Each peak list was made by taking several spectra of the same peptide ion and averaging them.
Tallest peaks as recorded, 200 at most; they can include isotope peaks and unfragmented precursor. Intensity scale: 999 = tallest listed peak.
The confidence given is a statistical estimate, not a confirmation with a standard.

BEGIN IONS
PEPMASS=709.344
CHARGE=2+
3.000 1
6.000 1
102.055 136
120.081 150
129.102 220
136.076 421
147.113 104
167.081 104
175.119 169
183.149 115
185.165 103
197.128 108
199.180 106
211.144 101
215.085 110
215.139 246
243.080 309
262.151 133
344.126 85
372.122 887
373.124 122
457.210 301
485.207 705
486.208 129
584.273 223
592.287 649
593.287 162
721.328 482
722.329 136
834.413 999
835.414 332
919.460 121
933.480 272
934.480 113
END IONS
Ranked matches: {"Q[-17.0265]MELVLEGC[+57.0215]LSR": 0.99}
Theoretical neutral mass: 1416.6741 Da
Share of listed intensity explained: 77%
Residues whose order the peaks leave open: Q1-M2, G8-L10
Labelled peaks: 102.055 Imm-E, 175.119 y1, 215.085 a2, 243.080 b2, 262.151 y2, 344.126 a3, 372.122 b3, 373.124 b3 iso1, 457.210 a4, 485.207 b4, 486.208 b4 iso1, 584.273 b5, 592.287 y5, 593.287 y5 iso1, 721.328 y6, 722.329 y6 iso1, 834.413 y7, 835.414 y7 iso1, 933.480 y8, 934.480 y8 iso1

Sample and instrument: Taxon: Escherichia coli. Tandem mass spectra were obtained by HCD.